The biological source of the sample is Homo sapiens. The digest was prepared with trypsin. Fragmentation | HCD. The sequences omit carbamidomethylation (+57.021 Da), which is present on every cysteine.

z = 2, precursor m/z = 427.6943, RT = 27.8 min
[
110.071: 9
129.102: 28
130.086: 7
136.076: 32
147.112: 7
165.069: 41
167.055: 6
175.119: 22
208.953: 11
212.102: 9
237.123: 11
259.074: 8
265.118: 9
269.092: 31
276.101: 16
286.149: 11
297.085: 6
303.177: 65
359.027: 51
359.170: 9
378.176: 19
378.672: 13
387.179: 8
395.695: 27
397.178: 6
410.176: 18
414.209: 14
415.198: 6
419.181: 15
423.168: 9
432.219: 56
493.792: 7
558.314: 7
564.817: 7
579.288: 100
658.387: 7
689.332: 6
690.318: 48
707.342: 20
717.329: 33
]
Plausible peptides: {"M(+15.99)QFEQR": "99%"}
Formula: C35H55N11O12S
Precursor mass error: -1.4 ppm
Explained intensity: 53%
Bond coverage: 5 of 5
Protein match: Nexilin (NEXN, Q0ZGT2)
Position in protein: 540-545
Protein's organism: Homo sapiens
Precursor neutral mass: 853.374 Da
Fragment assignments: 175.119 = y1 | 212.102 = b2-CH4SO | 259.074 = b2-NH3 | 276.101 = b2 | 286.149 = y2-NH3 | 303.177 = y2 | 359.170 = b3-CH4SO | 395.695 = precursor-CH4SO(2+) | 414.209 = y3-H2O | 419.181 = precursor-NH3(2+) | 423.168 = b3 | 432.219 = y3 | 579.288 = y4 | 689.332 = y5-H2O | 690.318 = y5-NH3 | 707.342 = y5